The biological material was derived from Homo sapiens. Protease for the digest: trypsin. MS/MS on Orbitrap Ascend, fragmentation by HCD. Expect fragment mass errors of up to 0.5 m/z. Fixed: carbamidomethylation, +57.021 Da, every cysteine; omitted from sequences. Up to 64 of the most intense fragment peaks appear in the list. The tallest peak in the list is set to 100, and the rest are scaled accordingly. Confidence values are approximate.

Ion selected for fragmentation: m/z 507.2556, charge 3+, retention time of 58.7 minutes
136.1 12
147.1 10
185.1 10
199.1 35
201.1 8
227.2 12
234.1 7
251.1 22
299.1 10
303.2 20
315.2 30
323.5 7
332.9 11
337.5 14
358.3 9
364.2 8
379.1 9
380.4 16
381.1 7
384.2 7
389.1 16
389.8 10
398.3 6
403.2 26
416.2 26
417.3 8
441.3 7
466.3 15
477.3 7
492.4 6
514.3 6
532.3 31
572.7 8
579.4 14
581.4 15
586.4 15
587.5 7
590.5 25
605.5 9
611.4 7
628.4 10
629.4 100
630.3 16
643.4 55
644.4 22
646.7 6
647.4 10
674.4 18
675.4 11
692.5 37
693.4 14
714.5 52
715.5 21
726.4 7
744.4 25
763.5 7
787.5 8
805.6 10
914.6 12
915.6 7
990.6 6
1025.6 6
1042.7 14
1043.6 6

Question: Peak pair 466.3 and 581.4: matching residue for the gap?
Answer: That is a gap of 115.1, so it matches aspartate (D) (residue mass 115.0).

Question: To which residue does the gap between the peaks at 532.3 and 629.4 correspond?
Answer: A gap of 97.1 fits proline (P), residue mass 97.1.

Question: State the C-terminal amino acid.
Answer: Arginine, R.

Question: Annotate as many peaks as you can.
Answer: [(136.1, "imm. Y"), (185.1, "y1"), (315.2, "y5++"), (389.1, "y6++"), (403.2, "y3"), (466.3, "b4"), (514.3, "y4-H2O"), (532.3, "y4"), (581.4, "b5"), (611.4, "y5-H2O"), (629.4, "y5"), (630.3, "y5 iso1"), (726.4, "b6-H2O"), (744.4, "b6")]

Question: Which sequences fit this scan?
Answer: SK[+8.0142]IEDYFPEFAR[+10.0083], 0.99

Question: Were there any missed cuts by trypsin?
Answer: No, none.

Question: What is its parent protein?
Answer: Guanine nucleotide-binding protein G(s) subunit alpha isoforms short (GNAS, P63092), residues 306 to 317.